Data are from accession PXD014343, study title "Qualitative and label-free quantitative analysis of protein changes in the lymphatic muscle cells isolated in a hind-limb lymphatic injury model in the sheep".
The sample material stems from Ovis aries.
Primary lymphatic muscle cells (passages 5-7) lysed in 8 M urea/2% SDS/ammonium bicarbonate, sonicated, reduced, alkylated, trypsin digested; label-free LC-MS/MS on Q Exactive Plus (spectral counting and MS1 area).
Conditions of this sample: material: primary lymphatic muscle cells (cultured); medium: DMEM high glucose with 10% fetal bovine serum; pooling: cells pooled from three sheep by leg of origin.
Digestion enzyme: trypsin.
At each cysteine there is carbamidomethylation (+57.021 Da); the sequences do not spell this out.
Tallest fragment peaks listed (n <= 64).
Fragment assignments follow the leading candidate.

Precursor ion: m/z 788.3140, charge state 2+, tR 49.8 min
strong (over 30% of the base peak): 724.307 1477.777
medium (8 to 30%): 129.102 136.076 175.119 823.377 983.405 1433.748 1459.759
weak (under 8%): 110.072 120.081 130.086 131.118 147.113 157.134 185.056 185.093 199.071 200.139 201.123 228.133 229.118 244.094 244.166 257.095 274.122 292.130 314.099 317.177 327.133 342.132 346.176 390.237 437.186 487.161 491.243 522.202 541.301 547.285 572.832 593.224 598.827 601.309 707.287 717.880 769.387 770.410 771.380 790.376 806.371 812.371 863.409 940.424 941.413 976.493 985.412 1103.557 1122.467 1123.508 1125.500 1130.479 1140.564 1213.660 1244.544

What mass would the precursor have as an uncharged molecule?
1574.613 Da = 2 × (m/z − 1.00728).

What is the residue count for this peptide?
12 residues in total.

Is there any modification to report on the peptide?
None.

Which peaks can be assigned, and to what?
175.119  y1 +R
724.307  y5
823.377  y6 +V
983.405  y7 +C
1130.479  y8 +F
1244.544  y9 +N
593.224  b5
707.287  y5-NH3
185.056  b2-H2O
314.099  b3-H2O
120.081  F immonium
136.076  Y immonium

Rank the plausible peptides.
1. DSENFCVPCYER: 99%
Probably co-isolated: LCYYIGATEDAATK (2+), giving y1 147.113, b2 274.122, y4 390.237, b3 437.186, y9 863.409, y10 976.493